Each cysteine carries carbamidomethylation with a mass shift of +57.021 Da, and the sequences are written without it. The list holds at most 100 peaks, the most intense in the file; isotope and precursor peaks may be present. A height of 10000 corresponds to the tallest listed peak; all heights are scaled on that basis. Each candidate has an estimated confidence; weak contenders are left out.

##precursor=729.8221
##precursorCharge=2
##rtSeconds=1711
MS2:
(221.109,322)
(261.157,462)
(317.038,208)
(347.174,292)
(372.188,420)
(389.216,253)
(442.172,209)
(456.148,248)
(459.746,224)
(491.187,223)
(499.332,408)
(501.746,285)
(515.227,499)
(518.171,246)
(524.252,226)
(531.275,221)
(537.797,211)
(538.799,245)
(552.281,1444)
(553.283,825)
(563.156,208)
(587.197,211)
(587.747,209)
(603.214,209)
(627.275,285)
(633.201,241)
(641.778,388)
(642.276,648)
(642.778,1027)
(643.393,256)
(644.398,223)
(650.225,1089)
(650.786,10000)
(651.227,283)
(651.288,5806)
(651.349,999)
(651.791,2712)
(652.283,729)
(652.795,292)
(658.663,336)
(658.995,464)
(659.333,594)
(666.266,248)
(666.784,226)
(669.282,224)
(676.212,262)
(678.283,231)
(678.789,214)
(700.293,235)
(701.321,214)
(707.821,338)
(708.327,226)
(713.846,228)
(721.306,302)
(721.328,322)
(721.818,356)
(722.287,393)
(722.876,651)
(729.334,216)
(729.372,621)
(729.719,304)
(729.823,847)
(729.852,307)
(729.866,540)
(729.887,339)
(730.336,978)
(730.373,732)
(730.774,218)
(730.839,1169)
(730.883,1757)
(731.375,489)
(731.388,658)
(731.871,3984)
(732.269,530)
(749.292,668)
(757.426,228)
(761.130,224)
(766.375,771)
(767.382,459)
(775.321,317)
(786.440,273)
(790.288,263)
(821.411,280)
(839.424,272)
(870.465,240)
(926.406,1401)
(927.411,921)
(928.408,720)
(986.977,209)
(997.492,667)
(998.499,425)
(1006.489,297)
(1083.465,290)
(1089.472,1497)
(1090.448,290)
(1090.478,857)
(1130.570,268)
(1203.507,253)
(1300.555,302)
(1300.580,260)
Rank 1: SAPNYCDVYQNK 0.99
Elemental formula: C62H91N17O22S; Monoisotopic mass: 1457.6245 Da; Explained intensity: 53%; Neutral mass: 1457.630 Da
Identified fragments: y2 261.157 | y3 389.216 | y4 552.281 | y5 651.349 | y6 766.375 | y7 926.406 | y8 1089.472 | y9 1203.507 | y10 1300.555 | y10++ 650.786 | y3-NH3 372.188 | y10-H2O++ 641.778 | y10-NH3++ 642.276 | b5-H2O 515.227 | b7-H2O 790.288 | precursor-NH3++ 721.306 | precursor++ 729.823 | int. PNYCD 650.225 | int. PNYCDV 749.292 | y4 isotope 553.283 | int. PNYCD isotope 651.227 | y10++ isotope 651.288 | y10++ 2nd isotope 651.791 | y6 isotope 767.382 | y7 isotope 927.411 | y7 2nd isotope 928.408 | y8 isotope 1090.478

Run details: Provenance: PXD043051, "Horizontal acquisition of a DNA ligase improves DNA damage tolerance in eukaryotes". Sample organism: Adineta vaga. Sample details: material: whole animal soluble protein extract. Digested with trypsin. Source instrument: timsTOF Pro.